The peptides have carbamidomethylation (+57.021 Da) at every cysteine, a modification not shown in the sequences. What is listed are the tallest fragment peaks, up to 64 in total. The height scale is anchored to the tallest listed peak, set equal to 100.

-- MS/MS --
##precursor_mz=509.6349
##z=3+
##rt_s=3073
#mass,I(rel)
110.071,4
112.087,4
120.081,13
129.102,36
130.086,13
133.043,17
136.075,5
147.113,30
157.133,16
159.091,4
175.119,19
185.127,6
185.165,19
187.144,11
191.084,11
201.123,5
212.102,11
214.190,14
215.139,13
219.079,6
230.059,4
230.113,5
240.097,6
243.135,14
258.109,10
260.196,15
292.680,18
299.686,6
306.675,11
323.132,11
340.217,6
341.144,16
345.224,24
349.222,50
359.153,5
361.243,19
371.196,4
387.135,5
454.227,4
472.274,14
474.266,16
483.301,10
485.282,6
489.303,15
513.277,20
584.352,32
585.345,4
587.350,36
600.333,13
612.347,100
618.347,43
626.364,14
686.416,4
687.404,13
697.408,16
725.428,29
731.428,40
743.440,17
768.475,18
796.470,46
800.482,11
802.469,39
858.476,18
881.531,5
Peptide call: VIRNELALEQTLK
Certainty: 50%
Close rivals: VLRNELALEQTLK (50%)
The sequence fits with Ile and with Leu.
Neutral mass: 1525.883 Da
Fragment matches for the leading candidate:
112.087 → R-NH3 immonium
129.102 → y1-H2O
130.086 → y1-NH3
147.113 → y1
157.133 → int(LA-CO)
185.127 → int(LA)
185.165 → a2
187.144 → int(TL-CO)
212.102 → int(QT-H2O)
215.139 → int(TL)
230.113 → int(QT)
240.097 → int(EQ-H2O)
243.135 → int(EL)
258.109 → int(EQ)
260.196 → y2
306.675 → b5^2+
341.144 → int(EQT-H2O)
359.153 → int(EQT)
361.243 → y3
472.274 → y4-NH3
483.301 → b4
489.303 → y4
513.277 → int(IRNE)
584.352 → a5
600.333 → y5-H2O
612.347 → b5
618.347 → y5
725.428 → b6
731.428 → y6
768.475 → a7
796.470 → b7
802.469 → y7

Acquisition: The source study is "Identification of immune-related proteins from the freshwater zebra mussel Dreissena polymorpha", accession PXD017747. The sample was sourced from Dreissena polymorpha. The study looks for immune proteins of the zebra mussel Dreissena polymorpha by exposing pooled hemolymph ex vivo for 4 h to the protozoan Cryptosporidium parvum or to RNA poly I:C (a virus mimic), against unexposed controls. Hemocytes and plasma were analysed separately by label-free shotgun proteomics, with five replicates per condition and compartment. Proteins were cut into peptides with trypsin. Spectra from Q Exactive HF.